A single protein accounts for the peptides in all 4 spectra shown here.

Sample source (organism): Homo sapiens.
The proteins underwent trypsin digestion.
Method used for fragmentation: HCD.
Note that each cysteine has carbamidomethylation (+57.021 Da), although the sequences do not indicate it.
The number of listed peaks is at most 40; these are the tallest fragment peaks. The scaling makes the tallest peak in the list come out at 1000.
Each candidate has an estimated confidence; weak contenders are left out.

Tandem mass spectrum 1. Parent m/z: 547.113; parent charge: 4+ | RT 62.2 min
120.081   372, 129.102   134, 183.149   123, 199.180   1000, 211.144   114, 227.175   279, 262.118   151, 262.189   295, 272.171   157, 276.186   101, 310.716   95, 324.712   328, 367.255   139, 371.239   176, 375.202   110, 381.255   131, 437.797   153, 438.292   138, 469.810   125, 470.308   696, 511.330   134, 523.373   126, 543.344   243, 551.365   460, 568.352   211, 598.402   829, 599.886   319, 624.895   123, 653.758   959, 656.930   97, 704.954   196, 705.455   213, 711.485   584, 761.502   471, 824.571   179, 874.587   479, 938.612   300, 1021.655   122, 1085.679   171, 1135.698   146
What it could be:
1) LLPLRALPLLFNLIKVVPR [0.99]
Ion assignments:
120.08,imm. F
183.15,int(LP-28)
199.18,a2
211.14,int(LP)
227.18,b2
262.12,int(FN)
272.17,y2
371.24,y3
375.20,int(LFN)
437.80,b8(2+)
469.81,y8(2+)
470.31,y4
543.34,y9(2+)
551.37,int(PLRAL)
598.40,y5
599.89,y10(2+)
653.76,y17(3+)
704.95,y12(2+)
705.46,y12(2+) M+1
711.49,y6
761.50,y13(2+)
824.57,y7
874.59,b8
938.61,y8
1085.68,y9

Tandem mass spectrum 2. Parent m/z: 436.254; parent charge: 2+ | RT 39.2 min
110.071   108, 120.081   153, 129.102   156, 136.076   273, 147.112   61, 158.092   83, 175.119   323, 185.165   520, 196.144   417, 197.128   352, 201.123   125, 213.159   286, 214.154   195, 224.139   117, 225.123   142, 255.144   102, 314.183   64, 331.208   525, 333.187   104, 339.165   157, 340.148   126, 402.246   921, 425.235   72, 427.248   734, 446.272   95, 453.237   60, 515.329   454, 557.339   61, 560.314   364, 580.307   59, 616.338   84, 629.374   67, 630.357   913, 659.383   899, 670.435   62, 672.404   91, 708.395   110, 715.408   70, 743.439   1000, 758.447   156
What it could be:
1) QLN[+0.9840]LAGVR [0.99]
Ion assignments:
158.09,y1-17
175.12,y1
214.15,a2
224.14,b2-18
225.12,b2-17
314.18,y3-17
331.21,y3
339.17,b3-18
340.15,b3-17
402.25,y4
427.25,prec-18(2+)
453.24,b4-17
515.33,y5
580.31,b6-18
630.36,y6
743.44,y7

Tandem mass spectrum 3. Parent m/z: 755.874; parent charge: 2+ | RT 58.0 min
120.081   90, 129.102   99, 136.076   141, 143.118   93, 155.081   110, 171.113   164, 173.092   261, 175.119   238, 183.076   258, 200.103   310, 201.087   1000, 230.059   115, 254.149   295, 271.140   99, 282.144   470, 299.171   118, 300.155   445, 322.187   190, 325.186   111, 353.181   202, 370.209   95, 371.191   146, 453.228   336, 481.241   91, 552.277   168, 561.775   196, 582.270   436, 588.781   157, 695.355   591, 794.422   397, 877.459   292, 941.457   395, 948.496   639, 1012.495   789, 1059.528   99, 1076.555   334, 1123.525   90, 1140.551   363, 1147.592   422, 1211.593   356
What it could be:
1) EAVAQAM[+15.9949]VLEMFR [0.99]
Ion assignments:
120.08,imm. F
143.12,int(AV-28)
171.11,int(AV)
173.09,a2
175.12,y1
183.08,b2-18
200.10,int(AQ)
201.09,b2
271.14,int(AQA)
282.14,b3-18
299.17,int(VAQ)
300.16,b3
322.19,y2
353.18,b4-18
370.21,int(AVAQ)
371.19,b4
453.23,y3
481.24,b5-18
552.28,b6-18
561.78,y9-18(2+)
582.27,y4
695.36,y5
794.42,y6
877.46,y7-64
941.46,y7
948.50,y8-64
1012.50,y8
1076.56,y9-64
1123.53,y9-17
1140.55,y9
1147.59,y10-64
1211.59,y10

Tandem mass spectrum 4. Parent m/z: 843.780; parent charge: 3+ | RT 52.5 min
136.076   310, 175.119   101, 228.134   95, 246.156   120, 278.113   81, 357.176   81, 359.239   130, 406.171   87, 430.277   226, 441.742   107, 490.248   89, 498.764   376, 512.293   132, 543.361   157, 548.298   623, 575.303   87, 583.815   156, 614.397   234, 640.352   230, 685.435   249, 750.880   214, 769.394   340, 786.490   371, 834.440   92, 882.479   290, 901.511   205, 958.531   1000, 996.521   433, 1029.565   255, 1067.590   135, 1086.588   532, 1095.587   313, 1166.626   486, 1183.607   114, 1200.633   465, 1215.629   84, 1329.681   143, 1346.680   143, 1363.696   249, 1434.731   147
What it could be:
1) NRQLQELNVAYNGAGDTAALALAR [0.99]
Ion assignments:
136.08,imm. Y
175.12,y1
228.13,int(LN)
246.16,y2
278.11,int(YN)
357.18,int(ELN)
359.24,y3
406.17,int(AYNG)
430.28,y4
441.74,b7(2+)
490.25,b8-17(2+)
498.76,b8(2+)
512.29,b4
543.36,y5
548.30,b9(2+)
575.30,b10-17(2+)
583.82,b10(2+)
614.40,y6
640.35,b5
685.44,y7
750.88,b13(2+)
769.39,b6
786.49,y8
882.48,b7
901.51,y9
958.53,y10
996.52,b8
1029.57,y11
1067.59,a9
1086.59,y12
1095.59,b9
1166.63,b10
1183.61,y13-17
1200.63,y13
1329.68,b11
1346.68,y14-17
1363.70,y14
1434.73,y15

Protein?
NLR family member X1 (NLRX1, Q86UT6).

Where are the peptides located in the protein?
LLPLRALPLLFNLIKVVPR (543-561), EAVAQAMVLEMFR (572-584), QLNLAGVR (700-707), NRQLQELNVAYNGAGDTAALALAR (834-857).

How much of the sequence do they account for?
Covered: 64 of 975 residues = 7%.